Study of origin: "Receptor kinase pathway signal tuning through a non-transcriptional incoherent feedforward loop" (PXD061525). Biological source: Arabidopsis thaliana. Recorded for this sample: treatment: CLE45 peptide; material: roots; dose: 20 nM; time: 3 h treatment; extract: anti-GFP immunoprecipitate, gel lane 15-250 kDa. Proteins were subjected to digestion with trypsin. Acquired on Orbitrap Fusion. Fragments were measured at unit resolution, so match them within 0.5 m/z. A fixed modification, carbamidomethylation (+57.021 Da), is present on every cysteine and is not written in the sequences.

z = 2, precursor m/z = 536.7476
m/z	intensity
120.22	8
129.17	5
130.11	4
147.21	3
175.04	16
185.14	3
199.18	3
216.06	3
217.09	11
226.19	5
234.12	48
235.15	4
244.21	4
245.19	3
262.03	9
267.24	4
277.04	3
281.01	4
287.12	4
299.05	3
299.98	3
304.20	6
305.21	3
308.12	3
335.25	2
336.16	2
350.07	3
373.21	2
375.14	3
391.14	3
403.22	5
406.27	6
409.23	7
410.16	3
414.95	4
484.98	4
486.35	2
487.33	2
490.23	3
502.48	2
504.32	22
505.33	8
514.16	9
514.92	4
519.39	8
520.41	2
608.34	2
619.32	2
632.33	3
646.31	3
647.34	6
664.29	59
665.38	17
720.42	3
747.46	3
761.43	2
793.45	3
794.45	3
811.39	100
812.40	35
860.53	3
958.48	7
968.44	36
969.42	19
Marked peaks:
175.04	y1 +R
304.20	y2 +E
403.22	y3 +V
504.32	y4 +T
664.29	y5 +C
811.39	y6 +F
958.48	y7 +F
262.03	b2 +NF
409.23	b3 +F
287.12	y2-NH3
486.35	y4-H2O
487.33	y4-NH3
646.31	y5-H2O
647.34	y5-NH3
793.45	y6-H2O
794.45	y6-NH3
244.21	b2-H2O
391.14	b3-H2O
234.12	a2
120.22	Imm-F
505.33	y4 iso1
665.38	y5 iso1
812.40	y6 iso1
Possible identities:
1) NFFCTVER	0.99
PTMs: only the fixed ones
Error: -0.1 ppm
Matched intensity: 66%
Precursor neutral mass: 1071.481 Da
Residues the ladder does not order: none